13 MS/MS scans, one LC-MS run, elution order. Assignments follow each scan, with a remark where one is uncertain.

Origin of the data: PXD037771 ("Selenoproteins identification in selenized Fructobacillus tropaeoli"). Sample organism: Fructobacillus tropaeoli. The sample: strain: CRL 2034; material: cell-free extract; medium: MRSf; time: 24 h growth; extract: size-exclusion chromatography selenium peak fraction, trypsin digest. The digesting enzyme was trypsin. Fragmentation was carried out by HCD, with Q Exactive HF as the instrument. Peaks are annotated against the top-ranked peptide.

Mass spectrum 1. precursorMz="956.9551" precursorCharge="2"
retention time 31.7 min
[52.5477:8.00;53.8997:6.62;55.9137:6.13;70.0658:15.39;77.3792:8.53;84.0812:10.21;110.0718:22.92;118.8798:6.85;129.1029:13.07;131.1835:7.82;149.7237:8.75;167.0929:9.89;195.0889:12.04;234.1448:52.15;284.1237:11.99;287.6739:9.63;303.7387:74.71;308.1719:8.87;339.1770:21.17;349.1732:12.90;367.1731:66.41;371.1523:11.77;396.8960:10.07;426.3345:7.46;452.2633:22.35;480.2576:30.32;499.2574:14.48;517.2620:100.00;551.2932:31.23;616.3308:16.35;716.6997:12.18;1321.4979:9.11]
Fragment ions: 517.2620 -> y5, 367.1731 -> b4, 234.1448 -> y2, 551.2932 -> b6, 480.2576 -> b5, 110.0718 -> H immonium, 452.2633 -> a5, 339.1770 -> a4, 616.3308 -> y6, 70.0658 -> P immonium, 129.1029 -> y1-H2O, 349.1732 -> y3, 195.0889 -> internal GH, 284.1237 -> internal PAD, 84.0812 -> K-NH3 immonium, 167.0929 -> internal GH-CO, 308.1719 -> internal GHI
Peptide: TAGHIAYNQEPDVPADSK
Estimated confidence: strong, 90%
PTMs: none | Mass error: -0.3 ppm | Backbone bonds with an ion: 7 of 17 | Source protein: Glucose-6-phosphate 1-dehydrogenase (zwf, A0ABN9YYD4)

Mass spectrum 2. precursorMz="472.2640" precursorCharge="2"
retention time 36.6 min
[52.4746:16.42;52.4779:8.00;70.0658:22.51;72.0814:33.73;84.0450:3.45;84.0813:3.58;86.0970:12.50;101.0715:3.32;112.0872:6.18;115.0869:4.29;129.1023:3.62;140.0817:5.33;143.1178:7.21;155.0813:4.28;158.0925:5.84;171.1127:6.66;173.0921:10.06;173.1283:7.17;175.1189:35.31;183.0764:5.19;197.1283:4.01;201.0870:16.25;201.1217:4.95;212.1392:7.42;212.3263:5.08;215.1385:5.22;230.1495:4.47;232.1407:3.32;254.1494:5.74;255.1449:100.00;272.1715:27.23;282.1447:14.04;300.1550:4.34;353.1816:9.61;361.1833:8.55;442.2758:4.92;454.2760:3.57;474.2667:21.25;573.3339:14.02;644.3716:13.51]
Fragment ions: 175.1189 -> y1, 72.0814 -> V immonium, 474.2667 -> y4, 201.0870 -> b2, 282.1447 -> b3-H2O, 573.3339 -> y5, 644.3716 -> y6, 86.0970 -> L/I immonium, 173.0921 -> a2, 353.1816 -> b4-H2O, 361.1833 -> y3, 143.1178 -> internal AV-CO, 171.1127 -> internal AV, 112.0872 -> R-NH3 immonium, 158.0925 -> y1-NH3, 183.0764 -> b2-H2O, 300.1550 -> b3, 84.0450 -> E-H2O immonium
Peptide: EAVAVLADR
Estimated confidence: very strong, 99%
PTMs: none | Mass error: +0.0 ppm | Backbone bonds with an ion: 6 of 8 | Source protein: Phosphoketolase (FTRO_0080320, A0A3F3H105)

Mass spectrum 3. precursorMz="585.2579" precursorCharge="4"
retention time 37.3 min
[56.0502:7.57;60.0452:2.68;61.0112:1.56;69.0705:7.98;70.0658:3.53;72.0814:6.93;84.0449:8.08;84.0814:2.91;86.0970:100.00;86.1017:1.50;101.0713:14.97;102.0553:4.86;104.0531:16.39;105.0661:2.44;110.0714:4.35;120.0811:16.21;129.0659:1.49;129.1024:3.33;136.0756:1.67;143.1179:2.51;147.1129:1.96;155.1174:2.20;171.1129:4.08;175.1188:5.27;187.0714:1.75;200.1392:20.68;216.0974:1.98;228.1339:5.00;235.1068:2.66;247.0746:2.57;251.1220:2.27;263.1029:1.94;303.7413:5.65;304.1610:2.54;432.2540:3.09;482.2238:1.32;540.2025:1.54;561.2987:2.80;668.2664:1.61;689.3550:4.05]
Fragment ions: 86.0970 -> L/I immonium, 104.0531 -> M immonium, 120.0811 -> F immonium, 101.0713 -> Q immonium, 84.0449 -> E-H2O immonium, 175.1188 -> y1, 102.0553 -> E immonium, 110.0714 -> H immonium, 171.1129 -> b2, 689.3550 -> y5, 432.2540 -> y3, 84.0814 -> K-NH3 immonium, 561.2987 -> y4, 60.0452 -> S immonium, 235.1068 -> internal DF-CO, 247.0746 -> internal MD, 304.1610 -> y2, 143.1179 -> a2, 216.0974 -> internal SQ, 263.1029 -> internal DF, 187.0714 -> internal GE, 129.0659 -> internal GA
Peptide: IGETHDGASQMDFMEQEKER
Estimated confidence: strong, 90%
PTMs: none | Mass error: +1.0 ppm | Backbone bonds with an ion: 6 of 19 | Source protein: Elongation factor G (fusA, A0A3F3HA15)

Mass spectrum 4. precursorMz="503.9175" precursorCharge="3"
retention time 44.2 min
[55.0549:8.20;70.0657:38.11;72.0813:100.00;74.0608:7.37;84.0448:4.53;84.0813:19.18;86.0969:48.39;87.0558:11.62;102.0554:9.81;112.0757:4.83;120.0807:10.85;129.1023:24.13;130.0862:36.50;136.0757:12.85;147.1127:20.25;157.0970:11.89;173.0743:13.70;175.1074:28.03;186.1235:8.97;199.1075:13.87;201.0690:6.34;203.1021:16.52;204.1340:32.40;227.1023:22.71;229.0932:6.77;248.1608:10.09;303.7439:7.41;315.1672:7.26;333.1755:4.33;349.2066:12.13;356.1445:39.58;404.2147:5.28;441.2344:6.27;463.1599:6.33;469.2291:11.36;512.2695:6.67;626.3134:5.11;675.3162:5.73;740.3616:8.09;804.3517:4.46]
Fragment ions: 72.0813 -> V immonium, 86.0969 -> L/I immonium, 356.1445 -> internal PEE, 70.0657 -> P immonium, 130.0862 -> y1-NH3, 175.1074 -> y3++, 129.1023 -> y1-H2O, 227.1023 -> internal PE, 147.1127 -> y1, 84.0813 -> K-NH3 immonium, 203.1021 -> b2, 199.1075 -> internal TP, 136.0757 -> Y immonium, 349.2066 -> y3, 87.0558 -> N immonium, 469.2291 -> internal PEEI, 248.1608 -> y2, 102.0554 -> E immonium, 740.3616 -> y6, 74.0608 -> y1++, 229.0932 -> internal NN, 512.2695 -> y4, 626.3134 -> y5, 84.0448 -> E-H2O immonium
Peptide: TTPEEIVNNYTTK
Estimated confidence: very strong, 99%
PTMs: none | Mass error: -3.4 ppm | Backbone bonds with an ion: 7 of 12 | Source protein: Uncharacterized protein (FTRO_0310020, A0A3F3H498)

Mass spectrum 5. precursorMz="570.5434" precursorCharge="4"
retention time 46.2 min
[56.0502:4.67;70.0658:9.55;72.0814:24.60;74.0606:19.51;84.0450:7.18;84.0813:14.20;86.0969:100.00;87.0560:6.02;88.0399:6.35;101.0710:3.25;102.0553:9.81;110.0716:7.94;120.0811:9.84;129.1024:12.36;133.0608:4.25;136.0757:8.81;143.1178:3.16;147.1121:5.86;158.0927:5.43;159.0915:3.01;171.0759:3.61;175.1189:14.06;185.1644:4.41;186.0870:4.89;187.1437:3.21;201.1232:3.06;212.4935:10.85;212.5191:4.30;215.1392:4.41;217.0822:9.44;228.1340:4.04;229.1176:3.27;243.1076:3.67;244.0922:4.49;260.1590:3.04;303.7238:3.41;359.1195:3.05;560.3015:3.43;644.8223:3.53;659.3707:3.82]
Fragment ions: none
Peptide: none found

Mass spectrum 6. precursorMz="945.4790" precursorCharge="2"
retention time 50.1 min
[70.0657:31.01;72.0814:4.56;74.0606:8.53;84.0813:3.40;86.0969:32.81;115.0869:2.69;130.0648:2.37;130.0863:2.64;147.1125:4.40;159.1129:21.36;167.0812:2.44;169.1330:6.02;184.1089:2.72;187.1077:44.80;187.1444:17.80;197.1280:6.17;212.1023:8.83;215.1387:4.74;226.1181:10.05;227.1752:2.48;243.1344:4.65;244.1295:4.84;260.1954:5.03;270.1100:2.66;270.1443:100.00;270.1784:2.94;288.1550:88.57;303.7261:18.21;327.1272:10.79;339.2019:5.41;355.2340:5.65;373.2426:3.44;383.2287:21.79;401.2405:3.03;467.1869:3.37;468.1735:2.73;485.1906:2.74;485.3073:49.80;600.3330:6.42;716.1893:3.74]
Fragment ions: 270.1443 -> b3-H2O, 288.1550 -> b3, 485.3073 -> y4, 187.1077 -> b2, 86.0969 -> L/I immonium, 70.0657 -> P immonium, 383.2287 -> b4-H2O, 159.1129 -> a2, 187.1444 -> internal TI-CO, 327.1272 -> internal PND, 226.1181 -> internal PQ, 212.1023 -> internal PN, 74.0606 -> T immonium, 600.3330 -> y5, 197.1280 -> internal TI-H2O, 339.2019 -> internal PQI, 260.1954 -> y2, 215.1387 -> internal TI, 243.1344 -> internal EI, 72.0814 -> V immonium, 147.1125 -> y1, 373.2426 -> a4, 84.0813 -> K-NH3 immonium, 401.2405 -> b4, 184.1089 -> internal PN-CO, 130.0863 -> y1-NH3
Peptide: SVTIPNDGTYEIDPQIK
Estimated confidence: strong, 90%
PTMs: none | Mass error: +0.9 ppm | Backbone bonds with an ion: 7 of 16

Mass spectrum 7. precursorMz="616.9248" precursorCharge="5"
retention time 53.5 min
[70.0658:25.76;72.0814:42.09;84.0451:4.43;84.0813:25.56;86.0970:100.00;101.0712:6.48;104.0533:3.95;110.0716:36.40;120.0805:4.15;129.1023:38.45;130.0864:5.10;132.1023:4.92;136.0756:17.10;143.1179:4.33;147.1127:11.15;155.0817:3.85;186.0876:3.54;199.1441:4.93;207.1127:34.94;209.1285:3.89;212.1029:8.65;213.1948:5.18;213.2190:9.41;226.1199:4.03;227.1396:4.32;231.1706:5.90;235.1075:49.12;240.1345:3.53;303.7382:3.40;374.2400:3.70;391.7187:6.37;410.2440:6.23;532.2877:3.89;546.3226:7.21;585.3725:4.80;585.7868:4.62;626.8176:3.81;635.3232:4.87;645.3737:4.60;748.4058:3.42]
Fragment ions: 86.0970 -> L/I immonium, 235.1075 -> internal YA, 72.0814 -> V immonium, 129.1023 -> y1-H2O, 110.0716 -> H immonium, 207.1127 -> internal YA-CO, 70.0658 -> P immonium, 84.0813 -> K-NH3 immonium, 136.0756 -> Y immonium, 147.1127 -> y1, 101.0712 -> Q immonium, 410.2440 -> b4-NH3, 130.0864 -> y1-NH3, 84.0451 -> E-H2O immonium, 120.0805 -> b2-H2O++, 374.2400 -> y3, 186.0876 -> internal QG, 240.1345 -> b2-NH3
Peptide: KQGLNLHVYAGADHNHAAQKPEVLDINK
Estimated confidence: weak, 60%

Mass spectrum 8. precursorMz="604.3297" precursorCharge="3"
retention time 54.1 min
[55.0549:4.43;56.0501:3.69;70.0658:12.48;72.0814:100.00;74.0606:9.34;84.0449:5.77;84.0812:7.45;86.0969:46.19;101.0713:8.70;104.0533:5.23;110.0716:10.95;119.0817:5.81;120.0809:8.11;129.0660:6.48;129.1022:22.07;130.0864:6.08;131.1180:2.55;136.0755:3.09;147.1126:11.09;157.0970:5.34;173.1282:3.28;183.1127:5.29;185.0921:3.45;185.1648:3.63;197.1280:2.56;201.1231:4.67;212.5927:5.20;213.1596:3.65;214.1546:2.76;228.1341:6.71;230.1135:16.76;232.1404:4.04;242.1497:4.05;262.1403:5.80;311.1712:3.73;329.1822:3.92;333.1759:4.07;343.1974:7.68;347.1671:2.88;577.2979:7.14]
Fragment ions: 72.0814 -> V immonium, 86.0969 -> L/I immonium, 129.1022 -> y1-H2O, 230.1135 -> internal TQ, 70.0658 -> P immonium, 147.1126 -> y1, 110.0716 -> H immonium, 74.0606 -> y1++, 101.0713 -> a2, 120.0809 -> F immonium, 343.1974 -> internal TQL, 84.0812 -> K-NH3 immonium, 577.2979 -> y5, 228.1341 -> b3, 129.0660 -> b2, 130.0864 -> y1-NH3, 262.1403 -> y2, 84.0449 -> Q-NH3 immonium, 157.0970 -> internal GV, 183.1127 -> internal VT-H2O, 201.1231 -> internal VT, 333.1759 -> y3, 242.1497 -> internal QL, 329.1822 -> b4, 311.1712 -> b4-H2O, 213.1596 -> internal LV, 185.1648 -> internal LV-CO, 173.1282 -> internal VT-CO, 214.1546 -> internal QL-CO
Peptide: AGVTQLVVTHDLPFADK
Estimated confidence: strong, 90%
PTMs: none | Mass error: +2.6 ppm | Backbone bonds with an ion: 7 of 16 | Source protein: ATPase component (GlnQ) (FTRO_0013710, A0A3F3GZ43)

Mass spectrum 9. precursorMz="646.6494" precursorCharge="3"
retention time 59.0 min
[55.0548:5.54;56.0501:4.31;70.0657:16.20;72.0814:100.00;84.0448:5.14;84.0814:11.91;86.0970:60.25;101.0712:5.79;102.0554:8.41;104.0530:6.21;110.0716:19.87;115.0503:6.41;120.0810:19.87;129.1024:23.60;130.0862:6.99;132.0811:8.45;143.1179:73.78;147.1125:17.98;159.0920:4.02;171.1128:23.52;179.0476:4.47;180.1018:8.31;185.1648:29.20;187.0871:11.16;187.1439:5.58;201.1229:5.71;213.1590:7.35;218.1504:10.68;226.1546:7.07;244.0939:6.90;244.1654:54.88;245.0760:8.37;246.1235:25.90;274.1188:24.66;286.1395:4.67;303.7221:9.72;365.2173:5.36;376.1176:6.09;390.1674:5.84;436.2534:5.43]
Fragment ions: 86.0970 -> L/I immonium, 244.1654 -> y2, 246.1235 -> a2, 274.1188 -> b2, 129.1024 -> y1-H2O, 120.0810 -> F immonium, 147.1125 -> y1, 70.0657 -> P immonium, 84.0814 -> K-NH3 immonium, 102.0554 -> E immonium, 180.1018 -> y3++, 226.1546 -> y2-H2O, 130.0862 -> y1-NH3, 104.0530 -> M immonium, 390.1674 -> internal LM[+15.9949]E, 101.0712 -> Q immonium, 84.0448 -> E-H2O immonium, 159.0920 -> W immonium
Peptide: SWLM[+15.9949]ELAEEQFAKDPK
Estimated confidence: strong, 90%
PTMs: oxidation on M4 | Mass error: +1.2 ppm | Backbone bonds with an ion: 4 of 15 | Source protein: 6-phosphogluconate dehydrogenase (FTRO_0030920, A0A3F3H2I4)

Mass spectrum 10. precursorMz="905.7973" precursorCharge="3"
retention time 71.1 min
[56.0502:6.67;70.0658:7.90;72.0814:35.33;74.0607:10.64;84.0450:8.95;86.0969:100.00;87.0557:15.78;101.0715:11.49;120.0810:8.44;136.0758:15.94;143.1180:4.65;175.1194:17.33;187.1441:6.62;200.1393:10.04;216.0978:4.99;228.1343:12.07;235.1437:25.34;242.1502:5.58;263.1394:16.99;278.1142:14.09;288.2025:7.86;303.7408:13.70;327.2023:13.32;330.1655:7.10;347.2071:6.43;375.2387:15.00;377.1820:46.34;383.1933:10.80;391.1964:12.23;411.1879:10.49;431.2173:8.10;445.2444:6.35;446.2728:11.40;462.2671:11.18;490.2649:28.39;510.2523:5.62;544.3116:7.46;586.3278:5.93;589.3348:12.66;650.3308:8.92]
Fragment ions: 86.0969 -> L/I immonium, 377.1820 -> b3, 72.0814 -> V immonium, 490.2649 -> b4, 235.1437 -> a2, 175.1194 -> y1, 263.1394 -> b2, 136.0758 -> Y immonium, 87.0557 -> N immonium, 375.2387 -> y3, 278.1142 -> internal YN, 327.2023 -> internal NLV, 589.3348 -> b5, 391.1964 -> internal YNL, 228.1343 -> internal NL, 101.0715 -> Q immonium, 446.2728 -> y4, 74.0607 -> T immonium, 200.1393 -> internal NL-CO, 84.0450 -> Q-NH3 immonium, 650.3308 -> y6, 120.0810 -> F immonium, 431.2173 -> internal TTLD, 288.2025 -> y2, 330.1655 -> internal TLD, 586.3278 -> y6-CH4SO, 242.1502 -> internal LQ, 216.0978 -> internal QS
Peptide: VYNLVFGGLTTLDTLQSQDGM[+15.9949]ASLR
Estimated confidence: strong, 90%
PTMs: oxidation on M21 | Mass error: +4.2 ppm | Backbone bonds with an ion: 9 of 24 | Source protein: ribonucleoside-diphosphate reductase (nrdF, A0A3F3HC31)

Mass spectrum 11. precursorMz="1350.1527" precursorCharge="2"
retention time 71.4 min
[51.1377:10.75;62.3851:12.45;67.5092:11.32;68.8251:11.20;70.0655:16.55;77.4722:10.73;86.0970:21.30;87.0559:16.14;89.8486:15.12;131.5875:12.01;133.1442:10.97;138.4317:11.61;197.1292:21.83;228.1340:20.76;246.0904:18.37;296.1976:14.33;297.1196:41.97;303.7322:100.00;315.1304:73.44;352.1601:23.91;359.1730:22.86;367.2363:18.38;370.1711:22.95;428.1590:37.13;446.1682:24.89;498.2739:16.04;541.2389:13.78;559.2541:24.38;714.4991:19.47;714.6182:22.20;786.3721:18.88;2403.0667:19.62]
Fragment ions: 315.1304 -> b3, 297.1196 -> b3-H2O, 428.1590 -> b4-H2O, 446.1682 -> b4, 559.2541 -> b5, 359.1730 -> internal NML, 86.0970 -> L/I immonium, 786.3721 -> b7, 367.2363 -> internal PVVA, 70.0655 -> P immonium, 87.0559 -> N immonium, 498.2739 -> internal PVVAM, 296.1976 -> internal PVV, 541.2389 -> b5-H2O
Peptide: EANMLNIPVVAMIDTNADPDDVDVK
Estimated confidence: weak, 60%

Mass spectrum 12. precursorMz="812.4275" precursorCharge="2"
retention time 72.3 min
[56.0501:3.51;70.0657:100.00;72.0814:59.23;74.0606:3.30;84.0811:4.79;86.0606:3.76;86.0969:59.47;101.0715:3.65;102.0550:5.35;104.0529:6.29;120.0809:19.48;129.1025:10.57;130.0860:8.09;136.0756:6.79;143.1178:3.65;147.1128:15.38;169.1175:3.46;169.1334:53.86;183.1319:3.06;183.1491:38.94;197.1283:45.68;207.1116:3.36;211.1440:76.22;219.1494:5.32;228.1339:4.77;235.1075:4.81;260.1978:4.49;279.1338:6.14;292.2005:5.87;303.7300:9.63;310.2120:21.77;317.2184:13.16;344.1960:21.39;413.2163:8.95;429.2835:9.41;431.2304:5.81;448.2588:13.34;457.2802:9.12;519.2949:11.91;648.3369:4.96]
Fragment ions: 70.0657 -> P immonium, 211.1440 -> b2, 86.0969 -> L/I immonium, 72.0814 -> V immonium, 169.1334 -> internal PV-CO, 197.1283 -> internal PV, 183.1491 -> a2, 310.2120 -> b3, 344.1960 -> internal PVF, 120.0809 -> F immonium, 147.1128 -> y1, 448.2588 -> y4, 317.2184 -> y3, 519.2949 -> y5, 129.1025 -> y1-H2O, 429.2835 -> a4, 457.2802 -> b4, 130.0860 -> y1-NH3, 104.0529 -> M immonium, 292.2005 -> b3-H2O, 431.2304 -> y4-NH3, 102.0550 -> E immonium, 648.3369 -> y6, 235.1075 -> internal FS, 84.0811 -> K-NH3 immonium, 260.1978 -> y2, 207.1116 -> internal FS-CO
Peptide: LPVFSFGDLEAMGIK
Estimated confidence: very strong, 99%
PTMs: none | Mass error: +1.6 ppm | Backbone bonds with an ion: 9 of 14

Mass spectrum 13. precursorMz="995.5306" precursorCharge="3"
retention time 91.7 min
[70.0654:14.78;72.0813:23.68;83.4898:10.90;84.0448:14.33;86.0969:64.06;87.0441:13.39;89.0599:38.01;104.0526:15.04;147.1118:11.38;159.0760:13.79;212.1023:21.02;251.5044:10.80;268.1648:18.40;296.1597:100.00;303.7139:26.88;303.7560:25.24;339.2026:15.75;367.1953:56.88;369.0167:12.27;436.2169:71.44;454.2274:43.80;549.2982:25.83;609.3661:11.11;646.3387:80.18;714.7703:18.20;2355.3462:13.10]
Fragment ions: 296.1597 -> b3-NH3, 646.3387 -> y6, 86.0969 -> L/I immonium, 367.1953 -> b4-NH3, 454.2274 -> b5-NH3, 549.2982 -> y5, 72.0813 -> V immonium, 104.0526 -> M immonium, 70.0654 -> P immonium, 84.0448 -> Q-NH3 immonium, 159.0760 -> internal AS, 147.1118 -> y1
Peptide: QIAASLGTAILASVMQSQINNNLPSDSLK
Estimated confidence: weak, 60%